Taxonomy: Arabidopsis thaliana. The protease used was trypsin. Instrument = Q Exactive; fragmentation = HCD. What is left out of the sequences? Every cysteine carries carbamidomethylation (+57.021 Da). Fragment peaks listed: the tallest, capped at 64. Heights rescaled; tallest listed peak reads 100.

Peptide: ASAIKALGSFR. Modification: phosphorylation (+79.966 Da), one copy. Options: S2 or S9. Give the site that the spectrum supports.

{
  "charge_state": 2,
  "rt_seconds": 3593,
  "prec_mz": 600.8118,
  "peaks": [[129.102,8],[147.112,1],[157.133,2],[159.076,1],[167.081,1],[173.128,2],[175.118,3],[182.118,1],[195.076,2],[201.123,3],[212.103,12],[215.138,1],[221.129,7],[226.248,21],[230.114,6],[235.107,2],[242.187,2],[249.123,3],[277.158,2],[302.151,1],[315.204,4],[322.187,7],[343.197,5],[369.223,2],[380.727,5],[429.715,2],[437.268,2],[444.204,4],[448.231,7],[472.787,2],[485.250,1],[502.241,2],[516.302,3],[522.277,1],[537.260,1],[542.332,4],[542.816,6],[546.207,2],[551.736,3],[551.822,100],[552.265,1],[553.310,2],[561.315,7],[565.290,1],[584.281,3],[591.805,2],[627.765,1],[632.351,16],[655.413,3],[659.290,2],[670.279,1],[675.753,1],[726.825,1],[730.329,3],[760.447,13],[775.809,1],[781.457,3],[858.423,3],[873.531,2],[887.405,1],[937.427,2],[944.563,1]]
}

Agreement with b3+ at 230.114, b4+ at 343.197 and b6+ at 542.332 is found for S9 but not for S2. ASAIKALGS(ph)FR, with S9 as the site.

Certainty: very high, 99%
Labelled peaks: y1+ 175.118, y2+ 322.187, y4+ 546.207, y5+ 659.290, y6+ 730.329, y7+ 858.423, y7++ 429.715, y10++ 565.290, b2+ 159.076, b3+ 230.114, b4+ 343.197, b6+ 542.332, b7+ 655.413, y4-H3PO4+ 448.231, y5-H3PO4+ 561.315, y6-H3PO4+ 632.351, y7-H3PO4+ 760.447, y7-H3PO4++ 380.727, y8-H3PO4+ 873.531, y8-H3PO4++ 437.268, y9-H3PO4+ 944.563, y9-H3PO4++ 472.787, y10-H3PO4++ 516.302, b3-H2O+ 212.103, b9-H3PO4+ 781.457, a4+ 315.204, precursor-H3PO4++ 551.822, precursor-H2O++ 591.805, internal IK 242.187